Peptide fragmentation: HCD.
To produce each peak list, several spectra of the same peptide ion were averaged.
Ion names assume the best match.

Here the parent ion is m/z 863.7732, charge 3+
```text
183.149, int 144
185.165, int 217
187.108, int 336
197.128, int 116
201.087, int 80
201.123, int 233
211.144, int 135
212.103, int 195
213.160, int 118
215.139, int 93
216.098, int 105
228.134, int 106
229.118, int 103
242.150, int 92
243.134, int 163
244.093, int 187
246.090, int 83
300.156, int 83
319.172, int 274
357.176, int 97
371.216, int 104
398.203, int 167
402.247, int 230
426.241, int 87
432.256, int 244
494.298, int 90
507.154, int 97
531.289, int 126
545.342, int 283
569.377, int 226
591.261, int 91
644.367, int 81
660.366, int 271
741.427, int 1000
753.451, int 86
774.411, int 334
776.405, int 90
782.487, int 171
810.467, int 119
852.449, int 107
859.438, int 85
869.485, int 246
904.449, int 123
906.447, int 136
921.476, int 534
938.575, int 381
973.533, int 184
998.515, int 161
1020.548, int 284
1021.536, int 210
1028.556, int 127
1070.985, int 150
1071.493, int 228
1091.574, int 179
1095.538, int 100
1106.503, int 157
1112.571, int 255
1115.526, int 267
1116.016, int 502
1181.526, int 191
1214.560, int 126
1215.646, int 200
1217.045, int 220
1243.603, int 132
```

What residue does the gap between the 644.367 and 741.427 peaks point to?
A gap of 97.060 fits proline (P), residue mass 97.053.

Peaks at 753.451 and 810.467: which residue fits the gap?
The residue mass of glycine (G) is 57.021, which matches the gap of 57.016.

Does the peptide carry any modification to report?
No, none.

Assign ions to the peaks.
402.247 -> y(4), 531.289 -> y(5) +E, 644.367 -> y(6) +L, 741.427 -> y(7) +P, 371.216 -> y(7)^2, 869.485 -> y(8) +Q, 998.515 -> y(9) +E, 1112.571 -> y(10) +N, 1243.603 -> y(11) +M, 753.451 -> b(7), 810.467 -> b(8) +G, 973.533 -> b(9) +Y, 1215.646 -> b(11) +LE, 852.449 -> y(8)-NH3, 426.241 -> y(8)-H2O^2, 1095.538 -> y(10)-NH3, 494.298 -> b(5)-H2O, 782.487 -> a(8), 228.134 -> int(GAV), 300.156 -> int(LEG), 357.176 -> int(EGAV)

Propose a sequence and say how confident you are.
TPLTVLQGYLEMMNEQPLEGAVR
Estimated confidence: 98%
Alternatives: none found

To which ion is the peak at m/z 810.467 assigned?
Peak at m/z 810.467, assigned b(8): the first 8 residues (TPLTVLQG), charge 1+.

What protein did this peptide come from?
Phosphate regulon sensor protein PhoR (phoR, P08400), residues 217 to 239.

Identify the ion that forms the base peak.
m/z 741.427 = y(7); the last 7 residues (PLEGAVR), charge 1+.

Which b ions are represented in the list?
b7, b8, b9 and b11.